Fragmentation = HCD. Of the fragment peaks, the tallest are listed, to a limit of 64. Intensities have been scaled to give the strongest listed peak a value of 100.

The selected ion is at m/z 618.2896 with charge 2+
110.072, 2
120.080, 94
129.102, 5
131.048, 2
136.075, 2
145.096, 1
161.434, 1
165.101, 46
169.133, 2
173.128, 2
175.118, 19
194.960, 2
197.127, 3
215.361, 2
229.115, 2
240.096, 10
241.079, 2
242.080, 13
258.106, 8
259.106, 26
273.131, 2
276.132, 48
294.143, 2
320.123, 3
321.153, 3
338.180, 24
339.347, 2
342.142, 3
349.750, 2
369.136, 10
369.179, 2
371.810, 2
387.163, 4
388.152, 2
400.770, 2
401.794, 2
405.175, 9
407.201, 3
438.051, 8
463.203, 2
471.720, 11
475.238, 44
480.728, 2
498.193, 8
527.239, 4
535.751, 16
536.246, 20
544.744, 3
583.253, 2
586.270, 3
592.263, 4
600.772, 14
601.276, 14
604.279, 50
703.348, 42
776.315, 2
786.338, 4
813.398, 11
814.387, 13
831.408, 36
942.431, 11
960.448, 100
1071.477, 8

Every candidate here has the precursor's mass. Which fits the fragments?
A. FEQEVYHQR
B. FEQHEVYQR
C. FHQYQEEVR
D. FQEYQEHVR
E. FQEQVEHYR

FQEQVEHYR, labeled E. b and y ions that find a matching peak: 3 for A, 3 for B, 1 for C, 6 for D and 10 for E.

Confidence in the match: confident
Explained peaks: y7 at 960.45; Imm-F at 120.08; y4 at 604.28; b2 at 276.13; y3 at 475.24; y5 at 703.35; y6 at 831.41; b2-17 at 259.11; y2 at 338.18; y8-17^2 at 536.25; y1 at 175.12; y8-18^2 at 535.75; y6-17 at 814.39; y7-18^2 at 471.72; y7-18 at 942.43; y6-18 at 813.40; internal QE-18 at 240.10; b3 at 405.18; internal QE at 258.11; y8-17 at 1071.48; b3-18 at 387.16; y2-17 at 321.15; y4-18 at 586.27; y6-18^2 at 407.20; y7^2 at 480.73; Imm-Y at 136.08; b3-17 at 388.15; internal VE at 229.12; Imm-H at 110.07